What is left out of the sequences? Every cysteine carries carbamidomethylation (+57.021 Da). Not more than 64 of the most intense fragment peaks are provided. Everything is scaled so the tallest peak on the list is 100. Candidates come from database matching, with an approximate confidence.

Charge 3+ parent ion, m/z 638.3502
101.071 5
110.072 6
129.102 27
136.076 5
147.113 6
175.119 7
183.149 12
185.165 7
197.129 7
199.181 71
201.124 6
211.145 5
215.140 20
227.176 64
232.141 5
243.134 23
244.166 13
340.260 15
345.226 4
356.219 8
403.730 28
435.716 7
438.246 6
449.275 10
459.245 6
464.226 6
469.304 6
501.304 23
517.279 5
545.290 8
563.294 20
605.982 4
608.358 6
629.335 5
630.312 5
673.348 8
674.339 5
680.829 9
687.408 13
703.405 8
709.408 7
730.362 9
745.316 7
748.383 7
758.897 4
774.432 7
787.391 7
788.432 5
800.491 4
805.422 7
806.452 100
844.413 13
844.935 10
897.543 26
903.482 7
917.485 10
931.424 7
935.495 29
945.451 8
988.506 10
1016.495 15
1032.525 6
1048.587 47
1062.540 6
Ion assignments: 147.113 is y_1 +K; 501.304 is y_5; 687.408 is y_7 +SV; 800.491 is y_8 +I; 897.543 is y_9 +P; 449.275 is y_9(2+); 545.290 is b_5; 673.348 is b_6 +Q; 787.391 is b_7 +N; 945.451 is b_9 +TG; 1016.495 is b_10 +A; 129.102 is y_1-H2O; 435.716 is b_8-H2O(2+); 464.226 is b_9-H2O(2+); 988.506 is a_10; 101.071 is Q immonium
Plausible peptides:
1. RGMTVQNTGAPISVPVGTK, 98%
Calculated mass: 1912.0200 Da; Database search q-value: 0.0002; Species: Vibrio cholerae; Measured neutral mass: 1912.029 Da; Order taken from the database: R1-V5, T8-G9, S13-V14, P15-T18
Probable co-eluting peptide: LIIEPTGLGHPK [z=2] - 227.176 is b_2; 244.166 is y_2; 340.260 is b_3; 438.246 is y_4; 469.304 is b_4; 806.452 is y_8; 935.495 is y_9; 1048.587 is y_10

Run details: This sample is of Vibrio cholerae O1 biovar El Tor str. N16961 origin. Experimental condition: strain: N16961; material: membrane fraction; fraction: gel band 10. Digestion protease: trypsin. Instrument of acquisition: Orbitrap Fusion Lumos.